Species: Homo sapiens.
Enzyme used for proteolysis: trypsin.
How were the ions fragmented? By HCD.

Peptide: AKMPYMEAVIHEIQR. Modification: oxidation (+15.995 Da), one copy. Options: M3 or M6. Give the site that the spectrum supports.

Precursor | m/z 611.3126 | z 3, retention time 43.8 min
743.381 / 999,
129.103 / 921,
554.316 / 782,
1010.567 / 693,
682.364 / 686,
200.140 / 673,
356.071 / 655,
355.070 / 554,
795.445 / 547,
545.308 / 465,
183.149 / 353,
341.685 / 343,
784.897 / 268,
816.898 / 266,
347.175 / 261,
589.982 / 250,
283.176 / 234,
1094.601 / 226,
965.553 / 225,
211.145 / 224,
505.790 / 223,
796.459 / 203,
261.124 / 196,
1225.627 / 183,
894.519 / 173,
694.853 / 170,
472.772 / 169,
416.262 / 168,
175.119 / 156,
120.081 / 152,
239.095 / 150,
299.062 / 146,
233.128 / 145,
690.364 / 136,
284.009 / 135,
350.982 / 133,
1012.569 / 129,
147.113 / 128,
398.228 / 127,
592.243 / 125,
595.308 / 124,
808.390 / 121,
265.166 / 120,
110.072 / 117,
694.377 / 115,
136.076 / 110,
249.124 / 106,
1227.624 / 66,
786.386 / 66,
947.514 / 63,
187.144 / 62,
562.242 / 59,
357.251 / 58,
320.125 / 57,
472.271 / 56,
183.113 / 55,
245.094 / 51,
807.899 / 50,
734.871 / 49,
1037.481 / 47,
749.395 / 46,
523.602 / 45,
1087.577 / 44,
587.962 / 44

Looking at b_3 at 347.175, y_12++ at 743.381 and y_10 at 1225.627, the match is with M3, not with M6. The peptide is AKM(+15.99)PYMEAVIHEIQR, with the modification on M3.

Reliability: very high
Assigned peaks:
  110.072 immonium H
  136.076 immonium Y
  175.119 y_1
  183.113 b_2-NH3
  200.140 b_2
  233.128 int PY-CO
  245.094 int M(+15.99)P
  261.124 int PY
  283.176 b_3-CH4SO
  341.685 y_5++
  347.175 b_3
  398.228 y_6++
  416.262 y_3
  545.308 y_4
  589.982 prec-CH4SO+++
  592.243 int PYMEA
  682.364 y_5
  694.853 y_11++
  734.871 y_12-NH3++
  743.381 y_12++
  784.897 y_13-CH4SO++
  795.445 y_6
  807.899 y_13-H2O++
  808.390 y_13-NH3++
  816.898 y_13++
  894.519 y_7
  965.553 y_8
  1037.481 b_9
  1094.601 y_9
  1225.627 y_10